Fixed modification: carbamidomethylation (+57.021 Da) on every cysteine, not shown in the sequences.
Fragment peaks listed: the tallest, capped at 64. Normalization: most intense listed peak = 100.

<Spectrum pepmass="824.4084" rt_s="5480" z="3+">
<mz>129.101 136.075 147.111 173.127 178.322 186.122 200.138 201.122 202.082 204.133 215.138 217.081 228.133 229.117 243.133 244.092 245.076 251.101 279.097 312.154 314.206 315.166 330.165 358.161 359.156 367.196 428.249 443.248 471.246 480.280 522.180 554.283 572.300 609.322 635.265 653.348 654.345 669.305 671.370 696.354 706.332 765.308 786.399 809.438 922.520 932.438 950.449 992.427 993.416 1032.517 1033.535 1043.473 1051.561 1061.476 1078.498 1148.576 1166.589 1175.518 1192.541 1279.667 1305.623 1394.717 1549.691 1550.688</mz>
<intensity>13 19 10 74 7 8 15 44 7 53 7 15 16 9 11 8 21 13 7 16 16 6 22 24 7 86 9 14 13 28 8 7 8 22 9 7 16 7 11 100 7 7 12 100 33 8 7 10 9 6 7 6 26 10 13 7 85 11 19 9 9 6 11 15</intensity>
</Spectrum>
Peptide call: SLLNSGVDYENIDEILSEIYGK (prob. 0.99)
Modified residues: none | Calculated mass: 2470.2115 Da | Explained intensity: 92% | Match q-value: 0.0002 | Neutral mass: 2470.203 Da
Peaks accounted for: 696.354 (y6) | 809.438 (y7) | 367.196 (y3) | 1166.589 (y10) | 173.127 (a2) | 204.133 (y2) | 201.122 (b2) | 922.520 (y8) | 480.280 (y4) | 1051.561 (y9) | 358.161 (internal IDE) | 609.322 (y5) | 330.165 (internal LSE) | 245.076 (internal DE) | 1192.541 (b11) | 136.075 (immonium Y) | 228.133 (internal LN) | 312.154 (internal LSE-H2O) | 314.206 (b3) | 654.345 (b7-NH3) | 217.081 (internal SE) | 1550.688 (b14 iso1) | 200.138 (internal LN-CO) | 443.248 (internal EILS) | 251.101 (internal DY-CO) | 129.101 (y1-H2O) | 1078.498 (b10) | 786.399 (b8) | 243.133 (internal EI) | 671.370 (b7) | 1549.691 (b14) | 1175.518 (b11-NH3) | 147.111 (y1) | 1061.476 (b10-NH3) | 1305.623 (b12) | 428.249 (b4) | 229.117 (internal ID) | 1279.667 (y11) | 186.122 (y2-H2O) | 522.180 (internal DYEN) | 932.438 (b9-NH3) | 572.300 (b6) | 244.092 (internal EN) | 1148.576 (y10-H2O) | 279.097 (internal DY) | 215.138 (internal EI-CO) | 359.156 (internal SGVD) | 950.449 (y16++) | 554.283 (b6-H2O) | 202.082 (internal NS) | 315.166 (internal LNS)

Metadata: Taxonomy: Methanococcus maripaludis. Conditions of this sample: material: Strep-Tactin affinity-purified protein complexes. Digest: trypsin. The peptides were measured on Orbitrap Fusion Lumos.